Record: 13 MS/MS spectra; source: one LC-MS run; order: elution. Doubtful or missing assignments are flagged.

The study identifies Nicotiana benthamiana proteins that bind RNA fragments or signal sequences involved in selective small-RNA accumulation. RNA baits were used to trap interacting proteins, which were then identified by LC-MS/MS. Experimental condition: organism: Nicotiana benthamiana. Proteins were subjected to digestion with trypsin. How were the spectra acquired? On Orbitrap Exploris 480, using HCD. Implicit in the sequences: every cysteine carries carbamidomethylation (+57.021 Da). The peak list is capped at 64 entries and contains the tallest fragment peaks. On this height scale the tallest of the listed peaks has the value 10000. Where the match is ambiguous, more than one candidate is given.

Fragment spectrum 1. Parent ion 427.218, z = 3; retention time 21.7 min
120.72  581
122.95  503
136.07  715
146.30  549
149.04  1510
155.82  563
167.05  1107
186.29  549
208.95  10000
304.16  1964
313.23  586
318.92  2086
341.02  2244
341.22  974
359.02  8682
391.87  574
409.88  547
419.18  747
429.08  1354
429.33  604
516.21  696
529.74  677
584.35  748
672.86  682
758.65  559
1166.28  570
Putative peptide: RAIKDNYDER
Probability: 90%
Close rivals: none close
What each peak is:
136.07	immonium Y
304.16	y2
313.23	a3
341.22	b3
419.18	y3
584.35	b5

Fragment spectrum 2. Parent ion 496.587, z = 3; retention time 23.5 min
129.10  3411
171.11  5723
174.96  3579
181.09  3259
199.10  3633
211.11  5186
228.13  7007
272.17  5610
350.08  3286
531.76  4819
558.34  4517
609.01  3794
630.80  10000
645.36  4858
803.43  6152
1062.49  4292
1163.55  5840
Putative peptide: VQPTSGDSASSAKPR
Probability: 99%
Close rivals: none close
What each peak is:
171.11	int(PT-CO)
199.10	int(PT)
211.11	b2-NH3
228.13	b2
272.17	y2
531.76	y11 2+
558.34	y5
630.80	y13 2+
645.36	y6
803.43	y8
1062.49	y11
1163.55	y12

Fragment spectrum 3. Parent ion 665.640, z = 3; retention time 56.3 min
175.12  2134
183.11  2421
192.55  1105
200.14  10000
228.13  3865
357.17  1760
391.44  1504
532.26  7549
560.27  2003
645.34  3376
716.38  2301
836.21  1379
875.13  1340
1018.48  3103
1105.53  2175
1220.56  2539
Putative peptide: NLETTSEDSGGSTAIGYHR
Probability: 90%
Close rivals: none close
What each peak is:
175.12	y1
200.14	a2
228.13	b2
357.17	b3
532.26	y4
645.34	y5
716.38	y6
1105.53	y11
1220.56	y12

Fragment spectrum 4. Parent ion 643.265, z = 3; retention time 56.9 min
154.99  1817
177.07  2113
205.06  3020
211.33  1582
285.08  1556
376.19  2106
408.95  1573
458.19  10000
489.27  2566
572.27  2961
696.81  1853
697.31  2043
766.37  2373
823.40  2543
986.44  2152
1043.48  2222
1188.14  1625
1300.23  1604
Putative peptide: M(ox)GSEDPDHGYGGGYLSGGR
Probability: 80%
Close rivals: M(ox)GSEDPDHGYGGGYISGGR (10%)
What each peak is for the leading candidate:
177.07	a2
205.06	b2
376.19	y4
489.27	y5
696.81	y14 2+
697.31	y14 2+ isotope
766.37	y8
823.40	y9
1043.48	y11

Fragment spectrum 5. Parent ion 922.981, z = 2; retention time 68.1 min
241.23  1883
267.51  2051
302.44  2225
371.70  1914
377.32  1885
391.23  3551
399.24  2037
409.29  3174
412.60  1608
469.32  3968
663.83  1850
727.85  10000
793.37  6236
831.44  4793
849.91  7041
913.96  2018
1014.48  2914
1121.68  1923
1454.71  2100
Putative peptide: KRNPPTHPSYFEMIK
Probability: 90%
Close rivals: none close
What each peak is:
391.23	y3
399.24	b3
727.85	b12 2+
793.37	b13 2+
831.44	b7
849.91	b14 2+
913.96	prec-H2O 2+
1014.48	y8
1454.71	b12

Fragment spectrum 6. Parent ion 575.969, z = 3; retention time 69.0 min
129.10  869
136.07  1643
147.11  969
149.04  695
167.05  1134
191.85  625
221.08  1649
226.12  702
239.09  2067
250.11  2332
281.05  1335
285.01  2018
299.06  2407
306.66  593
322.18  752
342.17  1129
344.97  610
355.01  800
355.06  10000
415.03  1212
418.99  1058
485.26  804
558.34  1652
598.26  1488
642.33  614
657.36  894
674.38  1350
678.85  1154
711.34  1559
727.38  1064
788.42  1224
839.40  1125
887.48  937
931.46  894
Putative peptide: AHLM(ox)EIQVNGGTIAQK
Probability: 90%
Close rivals: none close
What each peak is:
129.10	y1-H2O
147.11	y1
322.18	b3
342.17	int(QVN)
598.26	b5
657.36	y7-NH3
674.38	y7
711.34	b6
788.42	y8
839.40	b7
887.48	y9

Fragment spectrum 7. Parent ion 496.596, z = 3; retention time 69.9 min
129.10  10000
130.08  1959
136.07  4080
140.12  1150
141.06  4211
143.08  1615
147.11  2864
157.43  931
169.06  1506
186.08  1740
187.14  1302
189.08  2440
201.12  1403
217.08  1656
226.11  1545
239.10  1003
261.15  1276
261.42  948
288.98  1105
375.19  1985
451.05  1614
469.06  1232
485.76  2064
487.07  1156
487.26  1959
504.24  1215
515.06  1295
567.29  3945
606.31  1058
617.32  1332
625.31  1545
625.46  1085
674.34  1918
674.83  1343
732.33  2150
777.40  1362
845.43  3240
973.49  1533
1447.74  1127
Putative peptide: ANDTIKLDLENNK
Probability: 95%
Close rivals: none close
What each peak is:
129.10	y1-H2O
130.08	y1-NH3
147.11	y1
169.06	b2-NH3
186.08	b2
261.15	y2
375.19	y3
487.26	y8 2+
504.24	y4
617.32	y5
732.33	y6
845.43	y7

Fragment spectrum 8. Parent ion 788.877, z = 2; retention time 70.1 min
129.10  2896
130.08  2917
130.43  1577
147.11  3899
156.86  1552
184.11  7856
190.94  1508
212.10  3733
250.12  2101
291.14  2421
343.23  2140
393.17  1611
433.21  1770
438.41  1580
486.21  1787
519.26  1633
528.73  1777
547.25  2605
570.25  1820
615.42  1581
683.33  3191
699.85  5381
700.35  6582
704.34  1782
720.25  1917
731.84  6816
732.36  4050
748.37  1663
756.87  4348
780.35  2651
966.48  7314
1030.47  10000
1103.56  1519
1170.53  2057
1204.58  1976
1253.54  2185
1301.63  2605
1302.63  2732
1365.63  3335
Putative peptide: NPPTHPSYFEM(ox)IK
Probability: 90%
Close rivals: none close
What each peak is:
129.10	y1-H2O
130.08	y1-NH3
147.11	y1
184.11	a2
212.10	b2
291.14	b3-H2O
343.23	y3-CH4SO
393.17	b4-NH3
433.21	int(PPTH)
519.26	a5
547.25	b5
683.33	y11 2+
699.85	y12-CH4SO 2+
700.35	y12-CH4SO 2+ isotope
731.84	y12 2+
756.87	prec-CH4SO 2+
780.35	prec-NH3 2+
966.48	y8-CH4SO
1030.47	y8
1204.58	y10-CH4SO
1253.54	b11-CH4SO
1301.63	y11-CH4SO
1302.63	y11-CH4SO isotope
1365.63	y11

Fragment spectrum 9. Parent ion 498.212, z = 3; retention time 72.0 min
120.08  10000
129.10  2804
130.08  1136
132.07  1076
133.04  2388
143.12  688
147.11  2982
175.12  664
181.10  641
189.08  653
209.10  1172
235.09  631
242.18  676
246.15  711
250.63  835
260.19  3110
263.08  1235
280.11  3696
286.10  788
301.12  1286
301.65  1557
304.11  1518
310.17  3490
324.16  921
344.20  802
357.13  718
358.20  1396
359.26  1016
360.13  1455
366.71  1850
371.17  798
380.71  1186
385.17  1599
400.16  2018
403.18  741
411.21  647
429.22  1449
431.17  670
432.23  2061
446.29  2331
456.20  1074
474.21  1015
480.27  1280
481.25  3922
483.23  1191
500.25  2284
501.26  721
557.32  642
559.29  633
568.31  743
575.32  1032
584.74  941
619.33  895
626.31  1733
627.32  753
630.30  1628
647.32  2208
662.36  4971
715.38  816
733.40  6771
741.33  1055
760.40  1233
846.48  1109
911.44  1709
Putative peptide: CFNCGLDGHWAR
Probability: 50%
Close rivals: CFNCGIDGHWAR (50%)
What each peak is for the leading candidate:
120.08	immonium F
133.04	a1
175.12	y1
246.15	y2
280.11	a2
371.17	y6 2+
432.23	y3
584.74	y10-NH3 2+
626.31	y5
741.33	y6
911.44	y8
Probably mixed in: KYHAFLASESVIK/3 at m/z 498.28, with y1 147.11, y2 260.19, y3 359.26, b3 429.22, y4 446.29, b4 500.25, b5 647.32, y6 662.36, y7 733.40, b6 760.40, y8 846.48

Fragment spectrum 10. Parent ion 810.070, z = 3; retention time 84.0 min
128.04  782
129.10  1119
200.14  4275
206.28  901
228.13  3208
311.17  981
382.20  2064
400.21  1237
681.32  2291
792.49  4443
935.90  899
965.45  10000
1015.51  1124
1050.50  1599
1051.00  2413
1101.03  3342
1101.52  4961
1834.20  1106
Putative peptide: NITAVPVQEDSEGLSEGERELR
Probability: 60%
Close rivals: none close
What each peak is:
200.14	a2
228.13	b2
311.17	b3-H2O
382.20	b4-H2O
400.21	b4
681.32	y12 2+
965.45	y17 2+
1050.50	y19 2+
1051.00	y19 2+ isotope
1101.03	y20 2+

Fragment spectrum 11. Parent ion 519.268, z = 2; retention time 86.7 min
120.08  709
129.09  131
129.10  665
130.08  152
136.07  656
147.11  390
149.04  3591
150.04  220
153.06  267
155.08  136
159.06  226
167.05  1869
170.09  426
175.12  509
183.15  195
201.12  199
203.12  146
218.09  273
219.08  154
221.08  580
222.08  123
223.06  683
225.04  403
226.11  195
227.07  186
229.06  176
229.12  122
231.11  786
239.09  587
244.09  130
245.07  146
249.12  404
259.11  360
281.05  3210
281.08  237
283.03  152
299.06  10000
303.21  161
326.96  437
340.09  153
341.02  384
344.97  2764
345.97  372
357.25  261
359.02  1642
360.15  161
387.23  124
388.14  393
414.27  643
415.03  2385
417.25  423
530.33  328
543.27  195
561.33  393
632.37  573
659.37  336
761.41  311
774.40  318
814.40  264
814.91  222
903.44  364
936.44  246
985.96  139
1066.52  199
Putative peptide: EFEAFGPIK
Probability: 90%
Close rivals: none close
What each peak is:
120.08	immonium F
129.10	y1-H2O
130.08	y1-NH3
147.11	y1
249.12	a2
259.11	b2-H2O
357.25	y3
388.14	b3-H2O
414.27	y4
561.33	y5
632.37	y6
761.41	y7

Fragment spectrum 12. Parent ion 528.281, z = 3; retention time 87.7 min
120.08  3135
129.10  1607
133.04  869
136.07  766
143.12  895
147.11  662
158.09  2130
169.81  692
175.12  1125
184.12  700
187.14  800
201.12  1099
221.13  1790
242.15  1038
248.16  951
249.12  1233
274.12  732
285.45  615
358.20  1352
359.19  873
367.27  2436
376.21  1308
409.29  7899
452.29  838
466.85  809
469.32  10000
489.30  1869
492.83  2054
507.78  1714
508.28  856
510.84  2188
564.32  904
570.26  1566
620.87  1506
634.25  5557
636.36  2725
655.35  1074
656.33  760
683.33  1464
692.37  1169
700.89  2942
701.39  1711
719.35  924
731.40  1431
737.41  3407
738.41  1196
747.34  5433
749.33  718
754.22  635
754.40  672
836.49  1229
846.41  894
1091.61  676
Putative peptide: RM(ox)DASGLVTFLQTK
Probability: 99%
Close rivals: none close
What each peak is:
120.08	immonium F
129.10	y1-H2O
147.11	y1
248.16	y2
358.20	y3-H2O
359.19	y3-NH3
376.21	y3
489.30	y4
570.26	b6-CH4SO
634.25	b6
636.36	y5
683.33	b7-CH4SO
737.41	y6
747.34	b7
836.49	y7
846.41	b8

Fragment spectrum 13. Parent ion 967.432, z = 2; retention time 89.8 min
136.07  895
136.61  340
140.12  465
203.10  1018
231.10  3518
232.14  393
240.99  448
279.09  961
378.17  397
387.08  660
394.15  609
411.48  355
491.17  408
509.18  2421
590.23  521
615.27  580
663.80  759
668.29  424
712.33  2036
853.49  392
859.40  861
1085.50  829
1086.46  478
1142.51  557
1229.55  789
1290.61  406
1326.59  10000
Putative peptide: TEYDVPSGPEFPGYYGR
Probability: 99%
Close rivals: none close
What each peak is:
136.07	immonium Y
203.10	a2
231.10	b2
232.14	y2
279.09	int(YD)
394.15	b3
491.17	b4-H2O
509.18	b4
590.23	b5-H2O
615.27	int(PSGPEF)
663.80	y12 2+
712.33	y6
859.40	y7
1085.50	y9
1142.51	y10
1229.55	y11
1326.59	y12